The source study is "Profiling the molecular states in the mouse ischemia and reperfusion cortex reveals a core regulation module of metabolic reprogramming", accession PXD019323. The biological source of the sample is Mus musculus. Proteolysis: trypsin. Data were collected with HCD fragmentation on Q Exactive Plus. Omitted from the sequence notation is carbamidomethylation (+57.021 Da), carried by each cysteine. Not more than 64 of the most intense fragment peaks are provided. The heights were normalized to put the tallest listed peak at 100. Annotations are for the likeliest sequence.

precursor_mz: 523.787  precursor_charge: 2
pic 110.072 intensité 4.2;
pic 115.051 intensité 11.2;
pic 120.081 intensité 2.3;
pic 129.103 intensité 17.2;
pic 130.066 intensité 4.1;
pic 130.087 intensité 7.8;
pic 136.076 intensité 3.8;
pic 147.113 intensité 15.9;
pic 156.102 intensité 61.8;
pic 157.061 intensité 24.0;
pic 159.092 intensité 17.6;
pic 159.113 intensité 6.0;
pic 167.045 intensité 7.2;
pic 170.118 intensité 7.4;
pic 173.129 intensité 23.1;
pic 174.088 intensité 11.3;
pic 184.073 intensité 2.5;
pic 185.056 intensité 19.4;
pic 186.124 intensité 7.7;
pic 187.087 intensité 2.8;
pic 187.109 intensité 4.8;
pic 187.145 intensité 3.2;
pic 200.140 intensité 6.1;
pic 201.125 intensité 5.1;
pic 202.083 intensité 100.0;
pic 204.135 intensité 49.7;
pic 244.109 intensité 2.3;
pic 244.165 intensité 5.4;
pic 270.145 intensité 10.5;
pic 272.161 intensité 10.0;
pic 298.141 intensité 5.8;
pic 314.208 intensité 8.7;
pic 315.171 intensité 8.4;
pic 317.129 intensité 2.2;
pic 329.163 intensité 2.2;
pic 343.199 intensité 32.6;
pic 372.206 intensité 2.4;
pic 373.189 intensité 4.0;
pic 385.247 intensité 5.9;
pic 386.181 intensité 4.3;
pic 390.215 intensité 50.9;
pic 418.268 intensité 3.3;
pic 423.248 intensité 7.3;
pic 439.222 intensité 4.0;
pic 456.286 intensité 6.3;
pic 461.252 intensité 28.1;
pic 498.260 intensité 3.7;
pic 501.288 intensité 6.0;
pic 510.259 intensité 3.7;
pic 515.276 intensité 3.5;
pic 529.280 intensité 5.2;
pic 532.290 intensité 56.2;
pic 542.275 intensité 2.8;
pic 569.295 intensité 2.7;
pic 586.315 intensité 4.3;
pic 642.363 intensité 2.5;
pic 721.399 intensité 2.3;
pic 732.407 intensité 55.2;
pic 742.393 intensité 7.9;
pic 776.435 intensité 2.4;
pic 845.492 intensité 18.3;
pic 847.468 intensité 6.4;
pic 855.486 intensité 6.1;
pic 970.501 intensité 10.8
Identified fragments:
129.103,y1-18
130.087,y1-17
147.113,y1
159.092,Imm-W
174.088,a2
184.073,b2-18
185.056,b2-17
186.124,y2-18
187.109,y2-17
202.083,b2
204.135,y2
244.109,WG internal
244.165,K[+72.0211]A-28 internal
272.161,K[+72.0211]A internal
298.141,b3-17
314.208,IK[+72.0211] internal
315.171,b3
329.163,AAW internal
343.199,K[+72.0211]AA internal
372.206,y3-18
373.189,y3-17
385.247,IK[+72.0211]A internal
386.181,AAWG internal
390.215,y3
423.248,y7^2+
456.286,IK[+72.0211]AA internal
461.252,y4
498.260,b4-17
529.280,K[+72.0211]AAW internal
532.290,y5
569.295,b5-17
732.407,y6
845.492,y7
Best hit: SNIK[+72.0211]AAWGK
Reliability: 0.90
Formula: C47H75N13O14; Calculated mass: 1045.5556 Da; Intensity explained: 70%; Backbone bonds with an ion: 7 of 8; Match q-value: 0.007; Neutral mass: 1045.559 Da; Order not shown by the fragments: S1-N2